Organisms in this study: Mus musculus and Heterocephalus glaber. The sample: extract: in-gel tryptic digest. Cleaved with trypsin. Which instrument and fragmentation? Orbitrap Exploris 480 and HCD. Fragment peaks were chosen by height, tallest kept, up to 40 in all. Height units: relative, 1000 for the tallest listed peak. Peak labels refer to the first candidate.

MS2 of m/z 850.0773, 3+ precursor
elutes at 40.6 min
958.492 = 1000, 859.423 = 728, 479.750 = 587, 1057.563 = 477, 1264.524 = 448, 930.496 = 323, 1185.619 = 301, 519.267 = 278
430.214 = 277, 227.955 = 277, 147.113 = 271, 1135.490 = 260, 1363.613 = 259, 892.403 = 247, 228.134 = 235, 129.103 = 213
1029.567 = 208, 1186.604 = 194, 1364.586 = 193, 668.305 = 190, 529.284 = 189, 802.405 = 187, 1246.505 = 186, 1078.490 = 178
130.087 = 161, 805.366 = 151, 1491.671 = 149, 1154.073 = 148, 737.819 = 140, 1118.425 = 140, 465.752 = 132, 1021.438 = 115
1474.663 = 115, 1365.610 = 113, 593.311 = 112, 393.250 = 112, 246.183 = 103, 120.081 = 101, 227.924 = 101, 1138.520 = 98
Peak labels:
- imm(F), 120.081
- y1-H2O, 129.103
- y1-NH3, 130.087
- y1, 147.113
- int(VQ), 228.134
- y2, 246.183
- y3, 393.250
- b7 2+, 430.214
- b8 2+, 479.750
- b4, 519.267
- b9 2+, 529.284
- b10 2+, 593.311
- y5, 668.305
- y12-NH3 2+, 737.819
- b6, 802.405
- y6, 805.366
- b7, 859.423
- y7, 892.403
- a8, 930.496
- b8, 958.492
- y8, 1021.438
- a9, 1029.567
- b9, 1057.563
- b18 2+, 1078.490
- y9, 1135.490
- b10, 1185.619
- y10-H2O, 1246.505
- y10, 1264.524
- y11, 1363.613
- y12, 1491.671
Possible sequences:
  ARQYPWGVVQVENESHC(+57.02)DFVK, 99%
PTMs: carbamidomethylation on C17
Molecular formula: C113H166N32O34S
Calculated mass: 2547.1965 Da
Residues the ladder does not order: A1-Y4, P5-W6, C17-D18